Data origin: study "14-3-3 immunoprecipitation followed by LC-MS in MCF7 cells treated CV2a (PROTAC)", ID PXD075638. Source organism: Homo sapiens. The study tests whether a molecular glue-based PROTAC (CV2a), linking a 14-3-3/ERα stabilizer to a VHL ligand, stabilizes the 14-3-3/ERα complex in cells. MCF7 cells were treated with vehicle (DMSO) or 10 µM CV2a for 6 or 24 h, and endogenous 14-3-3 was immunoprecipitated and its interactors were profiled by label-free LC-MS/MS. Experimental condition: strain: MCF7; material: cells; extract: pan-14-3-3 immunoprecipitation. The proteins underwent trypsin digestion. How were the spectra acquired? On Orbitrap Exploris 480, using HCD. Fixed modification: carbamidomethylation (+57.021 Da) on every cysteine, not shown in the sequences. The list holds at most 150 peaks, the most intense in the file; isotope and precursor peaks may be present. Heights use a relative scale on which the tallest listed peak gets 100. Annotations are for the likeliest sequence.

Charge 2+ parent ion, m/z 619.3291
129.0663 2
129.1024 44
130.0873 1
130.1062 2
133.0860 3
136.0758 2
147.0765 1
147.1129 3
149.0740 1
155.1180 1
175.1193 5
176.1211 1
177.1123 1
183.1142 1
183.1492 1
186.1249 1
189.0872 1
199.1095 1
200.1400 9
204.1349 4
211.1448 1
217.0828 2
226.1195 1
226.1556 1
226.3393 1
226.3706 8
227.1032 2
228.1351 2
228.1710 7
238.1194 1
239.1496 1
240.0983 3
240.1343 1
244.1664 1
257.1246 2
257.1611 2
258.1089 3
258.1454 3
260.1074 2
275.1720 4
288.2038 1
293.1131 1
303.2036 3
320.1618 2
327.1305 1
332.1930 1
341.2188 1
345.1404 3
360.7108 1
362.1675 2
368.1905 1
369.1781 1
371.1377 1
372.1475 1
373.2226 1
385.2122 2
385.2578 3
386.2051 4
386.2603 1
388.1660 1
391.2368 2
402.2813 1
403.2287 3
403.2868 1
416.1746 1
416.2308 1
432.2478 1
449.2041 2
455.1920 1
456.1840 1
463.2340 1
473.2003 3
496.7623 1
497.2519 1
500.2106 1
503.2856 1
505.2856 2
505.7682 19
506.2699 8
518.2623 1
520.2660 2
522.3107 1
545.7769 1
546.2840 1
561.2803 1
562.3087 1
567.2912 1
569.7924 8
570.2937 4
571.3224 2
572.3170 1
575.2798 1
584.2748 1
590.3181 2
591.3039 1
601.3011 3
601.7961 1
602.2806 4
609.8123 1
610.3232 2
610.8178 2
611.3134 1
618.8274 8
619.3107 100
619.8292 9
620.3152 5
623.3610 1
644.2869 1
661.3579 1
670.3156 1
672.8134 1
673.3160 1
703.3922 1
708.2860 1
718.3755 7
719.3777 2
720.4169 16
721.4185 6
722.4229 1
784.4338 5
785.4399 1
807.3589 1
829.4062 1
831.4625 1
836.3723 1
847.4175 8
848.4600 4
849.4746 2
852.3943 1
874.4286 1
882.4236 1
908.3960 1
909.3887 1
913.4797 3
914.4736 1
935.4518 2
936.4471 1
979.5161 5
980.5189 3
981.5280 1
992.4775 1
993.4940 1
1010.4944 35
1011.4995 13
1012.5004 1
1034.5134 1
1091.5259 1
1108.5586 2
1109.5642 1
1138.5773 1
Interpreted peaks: y1 = 147.1129; y2 = 204.1349; y3 = 303.2036; y4 = 432.2478; y5 = 503.2856; y6 = 590.3181; y7 = 661.3579; y8 = 718.3755; y9 = 847.4175; y10 = 1010.4944; y11 = 1138.5773; y11²⁺ = 569.7924; b2 = 228.1710; b3 = 391.2368; b7²⁺ = 368.1905; b9 = 935.4518; b10 = 1034.5134; y1-H2O = 129.1024; y1-NH3 = 130.0873; y2-H2O = 186.1249; y9-H2O = 829.4062; y10-H2O = 992.4775; y11-NH3²⁺ = 561.2803; b2-NH3 = 211.1448; b3-H2O = 373.2226; p-H2O²⁺ = 610.3232; int EGA-H2O = 240.0983; int EGA = 258.1089; int EGAS = 345.1404; immonium Y = 136.0758; y1-H2O isotope = 130.1062; y11²⁺ isotope = 570.2937; y8 isotope = 719.3777; b9 isotope = 936.4471; y10 isotope = 1011.4995; y10 2nd isotope = 1012.5004
Call: VKYEGASAEVGK
Match confidence: strong
Close rivals: none close
PTMs: none
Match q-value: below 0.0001
Species: Homo sapiens
Residues the ladder does not order: none